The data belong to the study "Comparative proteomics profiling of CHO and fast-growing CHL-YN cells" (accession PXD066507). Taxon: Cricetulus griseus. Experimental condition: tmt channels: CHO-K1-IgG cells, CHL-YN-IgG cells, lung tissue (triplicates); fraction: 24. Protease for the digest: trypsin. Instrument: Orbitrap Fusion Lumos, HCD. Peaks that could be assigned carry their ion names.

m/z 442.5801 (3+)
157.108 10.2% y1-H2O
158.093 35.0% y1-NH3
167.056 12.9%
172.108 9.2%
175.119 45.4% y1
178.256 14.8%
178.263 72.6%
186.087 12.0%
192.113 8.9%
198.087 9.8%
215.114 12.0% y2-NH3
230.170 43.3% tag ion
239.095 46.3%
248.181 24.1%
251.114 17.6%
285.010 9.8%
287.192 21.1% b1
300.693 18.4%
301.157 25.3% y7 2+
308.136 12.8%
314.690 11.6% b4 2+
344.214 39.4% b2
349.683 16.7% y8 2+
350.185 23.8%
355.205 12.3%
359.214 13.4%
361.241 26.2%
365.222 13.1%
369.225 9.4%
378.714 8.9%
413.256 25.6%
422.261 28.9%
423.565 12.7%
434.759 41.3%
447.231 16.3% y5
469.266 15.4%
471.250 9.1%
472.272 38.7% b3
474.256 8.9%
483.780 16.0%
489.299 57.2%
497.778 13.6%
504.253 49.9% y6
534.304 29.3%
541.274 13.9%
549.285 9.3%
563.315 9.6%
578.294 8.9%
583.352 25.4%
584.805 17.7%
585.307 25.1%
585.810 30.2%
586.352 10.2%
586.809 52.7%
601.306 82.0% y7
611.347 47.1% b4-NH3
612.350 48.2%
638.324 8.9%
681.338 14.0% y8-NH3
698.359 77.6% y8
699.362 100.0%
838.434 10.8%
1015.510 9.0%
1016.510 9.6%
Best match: [TMT6plex]-GGQRPPGGGTGR [confident]
PTMs: a TMT 6/10/11-plex tag on the N-terminus
Chemical formula: C51[13C]4H93N20[15N]O17
Calculated mass: 1324.7163 Da
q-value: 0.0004
Measured neutral mass: 1324.718 Da
Residues whose order the peaks leave open: G8-G11